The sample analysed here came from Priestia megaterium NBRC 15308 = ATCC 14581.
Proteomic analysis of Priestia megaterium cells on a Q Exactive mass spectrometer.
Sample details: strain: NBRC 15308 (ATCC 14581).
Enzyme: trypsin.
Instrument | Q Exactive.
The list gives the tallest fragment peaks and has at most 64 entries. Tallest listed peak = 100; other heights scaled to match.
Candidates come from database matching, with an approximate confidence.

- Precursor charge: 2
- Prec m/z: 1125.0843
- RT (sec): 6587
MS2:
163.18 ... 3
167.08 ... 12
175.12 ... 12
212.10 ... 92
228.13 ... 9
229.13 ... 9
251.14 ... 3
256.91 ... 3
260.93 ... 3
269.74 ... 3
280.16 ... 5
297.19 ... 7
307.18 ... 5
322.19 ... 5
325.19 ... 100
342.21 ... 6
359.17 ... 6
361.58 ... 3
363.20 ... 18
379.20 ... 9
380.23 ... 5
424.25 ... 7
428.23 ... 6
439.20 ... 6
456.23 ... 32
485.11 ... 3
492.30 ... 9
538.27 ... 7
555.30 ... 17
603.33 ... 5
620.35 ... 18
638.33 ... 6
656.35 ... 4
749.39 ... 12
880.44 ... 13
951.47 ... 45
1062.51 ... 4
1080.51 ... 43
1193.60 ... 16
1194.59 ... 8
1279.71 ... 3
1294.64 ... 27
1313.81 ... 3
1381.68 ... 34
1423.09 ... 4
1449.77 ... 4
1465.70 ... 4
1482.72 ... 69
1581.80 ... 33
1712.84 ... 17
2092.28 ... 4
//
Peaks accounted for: 175.12 y1 +R, 322.19 y2 +F, 379.20 y3 +G, 492.30 y4 +L, 620.35 y5 +Q, 749.39 y6 +E, 880.44 y7 +M, 951.47 y8 +A, 1080.51 y9 +E, 1193.60 y10 +I, 1294.64 y11 +T, 1381.68 y12 +S, 1482.72 y13 +T, 1581.80 y14 +V, 1712.84 y15 +M, 424.25 b4, 603.33 y5-NH3, 1062.51 y9-H2O, 1465.70 y13-NH3, 212.10 PN internal, 228.13 NL internal, 325.19 LPN internal, 359.17 NLM internal, 456.23 PNLM internal, 555.30 PNLMV internal, 656.35 PNLMVT internal
Putative IDs:
* VLPNLMVTSTIEAMEQLGFR [confident]
Elemental formula: C99H165N25O30S2
Calculated monoisotopic mass: 2248.1596 Da
Precursor mass error: -2.5 ppm
From protein: SpoOM family protein (BG04_945, A0A0B6AEN2)
Organism: Priestia megaterium
Precursor neutral mass: 2248.154 Da
Order taken from the database: V1-N4